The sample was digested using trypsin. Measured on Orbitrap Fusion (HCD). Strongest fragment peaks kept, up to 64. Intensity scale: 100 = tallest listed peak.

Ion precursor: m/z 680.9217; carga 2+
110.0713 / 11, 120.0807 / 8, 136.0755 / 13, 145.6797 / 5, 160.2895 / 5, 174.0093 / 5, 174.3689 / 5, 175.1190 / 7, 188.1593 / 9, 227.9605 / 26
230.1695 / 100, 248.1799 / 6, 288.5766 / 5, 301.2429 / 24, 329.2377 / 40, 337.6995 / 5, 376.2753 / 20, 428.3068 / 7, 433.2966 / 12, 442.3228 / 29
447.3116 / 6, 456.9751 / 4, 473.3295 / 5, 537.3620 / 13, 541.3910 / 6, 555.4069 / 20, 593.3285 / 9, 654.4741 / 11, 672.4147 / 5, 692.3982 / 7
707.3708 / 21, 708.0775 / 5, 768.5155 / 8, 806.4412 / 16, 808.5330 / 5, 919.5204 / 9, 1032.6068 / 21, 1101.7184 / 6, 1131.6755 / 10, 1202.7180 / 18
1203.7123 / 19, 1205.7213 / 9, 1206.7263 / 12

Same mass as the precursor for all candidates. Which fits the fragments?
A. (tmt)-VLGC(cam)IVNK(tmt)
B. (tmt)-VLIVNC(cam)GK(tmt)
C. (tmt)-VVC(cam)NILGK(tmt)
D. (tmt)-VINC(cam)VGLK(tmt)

(tmt)-VLIVNC(cam)GK(tmt), labeled B. The b and y ions that match come to 5 for A, 12 for B, 5 for C and 5 for D.

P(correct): 0.99
Marked peaks:
y1 +K(tmt) 376.2753
y2 +G 433.2966
y3 +C(cam) 593.3285
y4 +N 707.3708
y5 +V 806.4412
y6 +I 919.5204
y7 +L 1032.6068
b1 +(tmt)-V 329.2377
b2 +L 442.3228
b3 +I 555.4069
b4 +V 654.4741
b5 +N 768.5155
a1 301.2429
precursor-NH3^2+ 672.4147
tag ion 230.1695